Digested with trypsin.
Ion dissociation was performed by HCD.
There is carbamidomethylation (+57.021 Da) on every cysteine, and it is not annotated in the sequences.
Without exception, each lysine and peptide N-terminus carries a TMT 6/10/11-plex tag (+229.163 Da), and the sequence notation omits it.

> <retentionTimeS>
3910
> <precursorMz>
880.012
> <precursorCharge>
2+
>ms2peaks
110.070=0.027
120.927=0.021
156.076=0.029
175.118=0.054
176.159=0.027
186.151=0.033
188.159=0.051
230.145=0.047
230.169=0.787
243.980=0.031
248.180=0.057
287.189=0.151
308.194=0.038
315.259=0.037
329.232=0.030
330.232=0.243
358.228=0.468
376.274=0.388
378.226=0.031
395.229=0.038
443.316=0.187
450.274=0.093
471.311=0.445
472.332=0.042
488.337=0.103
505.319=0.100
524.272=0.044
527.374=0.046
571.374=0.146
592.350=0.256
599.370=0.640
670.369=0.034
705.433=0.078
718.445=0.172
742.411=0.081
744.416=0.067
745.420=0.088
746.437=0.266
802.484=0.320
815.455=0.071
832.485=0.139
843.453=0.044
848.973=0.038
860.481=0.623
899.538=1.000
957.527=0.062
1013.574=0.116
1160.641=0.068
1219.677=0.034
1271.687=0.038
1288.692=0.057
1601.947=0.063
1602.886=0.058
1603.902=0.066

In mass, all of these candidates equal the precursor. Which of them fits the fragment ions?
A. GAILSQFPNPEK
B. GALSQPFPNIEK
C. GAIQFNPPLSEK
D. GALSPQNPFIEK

C
Ion types: b and y; matched: 6 for A, 6 for B, 17 for C and 6 for D.

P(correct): 99%
Ions assigned:
cleaved tag 230.169
b1 287.189
int PPL 308.194
a2 330.232
b2 358.228
y1 376.274
int PPLS 395.229
a3 443.316
y6(2+) 450.274
b3 471.311
y2 505.319
int PPLSE 524.272
a4 571.374
y3 592.350
b4 599.370
y4 705.433
a5 718.445
b5 746.437
y5 802.484
a6 832.485
b6-17 843.453
b6 860.481
y6 899.538
b7 957.527
y7 1013.574
y8 1160.641
y9-17 1271.687
y9 1288.692